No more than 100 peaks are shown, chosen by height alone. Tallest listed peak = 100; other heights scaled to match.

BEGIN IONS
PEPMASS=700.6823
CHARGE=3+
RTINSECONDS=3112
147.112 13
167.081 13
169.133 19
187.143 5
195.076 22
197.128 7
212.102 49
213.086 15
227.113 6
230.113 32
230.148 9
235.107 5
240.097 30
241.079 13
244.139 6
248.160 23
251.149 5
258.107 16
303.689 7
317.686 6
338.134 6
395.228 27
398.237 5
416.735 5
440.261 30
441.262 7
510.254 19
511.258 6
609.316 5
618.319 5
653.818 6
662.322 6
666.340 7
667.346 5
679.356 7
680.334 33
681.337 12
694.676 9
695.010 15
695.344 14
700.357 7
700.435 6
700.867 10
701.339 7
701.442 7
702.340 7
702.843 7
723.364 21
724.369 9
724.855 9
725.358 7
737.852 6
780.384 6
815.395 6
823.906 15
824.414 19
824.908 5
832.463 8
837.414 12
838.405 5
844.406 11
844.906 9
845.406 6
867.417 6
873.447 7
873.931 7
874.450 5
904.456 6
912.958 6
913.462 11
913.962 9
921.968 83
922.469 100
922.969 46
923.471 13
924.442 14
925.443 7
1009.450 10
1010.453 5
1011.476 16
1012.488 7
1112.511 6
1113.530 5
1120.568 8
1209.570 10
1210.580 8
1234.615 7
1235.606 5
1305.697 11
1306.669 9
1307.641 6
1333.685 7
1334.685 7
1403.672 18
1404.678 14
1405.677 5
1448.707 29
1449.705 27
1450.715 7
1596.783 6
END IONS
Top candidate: QEPVSRPPPTSSNGGVDFTK (confidence 99%)
Elemental formula: C90H142N26O32 | Calculated mass: 2099.0283 Da | Error: -1.6 ppm | Cleavages seen: 18 of 19 | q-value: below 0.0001 | Protein: SLC9A3R1 (MEDL_3036, A0A8S3PUB7) | Position in protein: 477-496 | Organism: Mytilus edulis | Stretches of unproven order: Q1-E2
Labelled peaks:
147.112	y_1
169.133	internal PV-CO
197.128	internal PV
230.113	a_2
230.148	y_2-H2O
240.097	b_2-H2O
241.079	b_2-NH3
244.139	internal SR
248.160	y_2
258.107	b_2
338.134	b_3-NH3
395.228	y_3
440.261	internal PVSR
441.262	internal PVSR iso1
510.254	y_4
511.258	y_4 iso1
609.316	y_5
653.818	y_13 2+
666.340	y_6
667.346	y_6 iso1
679.356	b_6-H2O
680.334	b_6-NH3
681.337	b_6-NH3 iso1
694.676	p-H2O 3+
695.010	p-NH3 3+
695.344	p-NH3 3+ iso1
723.364	y_7
724.369	y_7 iso1
737.852	b_15-NH3 2+
780.384	y_15 2+
815.395	y_16-NH3 2+
823.906	y_16 2+
824.414	y_16 2+ iso1
824.908	y_16 2+ iso2
837.414	y_8
844.406	b_17-H2O 2+
844.906	b_17-H2O 2+ iso1
845.406	b_17-H2O 2+ iso2
873.447	y_17 2+
912.958	y_18-H2O 2+
913.462	y_18-NH3 2+
913.962	y_18-NH3 2+ iso1
921.968	y_18 2+
922.469	y_18 2+ iso1
922.969	y_18 2+ iso2
923.471	y_18 2+ iso3
924.442	y_9
925.443	y_9 iso1
1011.476	y_10
1012.488	y_10 iso1
1112.511	y_11
1209.570	y_12
1210.580	y_12 iso1
1403.672	y_14
1404.678	y_14 iso1
1405.677	y_14 iso2

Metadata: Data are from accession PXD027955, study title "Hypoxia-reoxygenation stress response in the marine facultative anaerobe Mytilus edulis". Origin (species): Mytilus edulis. Recorded for this sample: material: digestive gland mitochondria; extract: phosphoprotein enrichment; treatment: normoxic control. Enzymatic digestion was performed using trypsin. The instrument was Q Exactive.